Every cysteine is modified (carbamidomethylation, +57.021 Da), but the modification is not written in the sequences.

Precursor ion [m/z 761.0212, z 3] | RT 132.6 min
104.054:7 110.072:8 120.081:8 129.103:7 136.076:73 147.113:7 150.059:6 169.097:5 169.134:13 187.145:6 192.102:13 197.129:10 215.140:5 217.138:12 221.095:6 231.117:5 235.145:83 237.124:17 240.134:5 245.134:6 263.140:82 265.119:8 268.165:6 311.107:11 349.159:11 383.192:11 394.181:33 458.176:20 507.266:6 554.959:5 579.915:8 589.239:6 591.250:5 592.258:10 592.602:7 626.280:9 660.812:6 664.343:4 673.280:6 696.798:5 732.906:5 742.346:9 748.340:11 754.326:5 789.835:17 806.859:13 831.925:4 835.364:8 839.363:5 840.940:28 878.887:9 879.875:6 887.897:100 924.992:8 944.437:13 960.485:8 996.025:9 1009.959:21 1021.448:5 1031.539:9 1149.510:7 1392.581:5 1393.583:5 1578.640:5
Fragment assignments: y6 (748.34), y8 +CI (1021.45), y9 +Q (1149.51), y11 +QD (1392.58), y11^2 (696.80), y12^2 +D (754.33), y13 +A (1578.64), y13^2 (789.84), y14^2 +V (839.36), y15^2 +P (887.90), y16^2 +L (944.44), y17^2 +M (1009.96), b2 +YV (263.14), b3 +M (394.18), b4 +L (507.27), y15-H2O^2 (878.89), a2 (235.15), internal PV-CO (169.13), internal PV (197.13), internal ML-CO (217.14), internal VM (231.12), internal ML (245.13), internal PVA (268.17), internal PVAD (383.19), internal PVADQD (626.28), imm(M) (104.05), imm(H) (110.07), imm(Y) (136.08), y11+i (1393.58)
Rank 1: YVMLPVADQDQCIRHYEGS - firm
Elemental formula: C98H149N27O32S2
Calculated mass: 2280.0303 Da
Intensity explained: 66%
Bonds covered: 10 of 18
Organism: Homo sapiens
Precursor neutral mass: 2280.042 Da

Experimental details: Taxonomy: Homo sapiens. Recorded for this sample: material: colorectal tissue, microdissected cells (FFPE); clinical group: cancer. Fragmentation mode: HCD.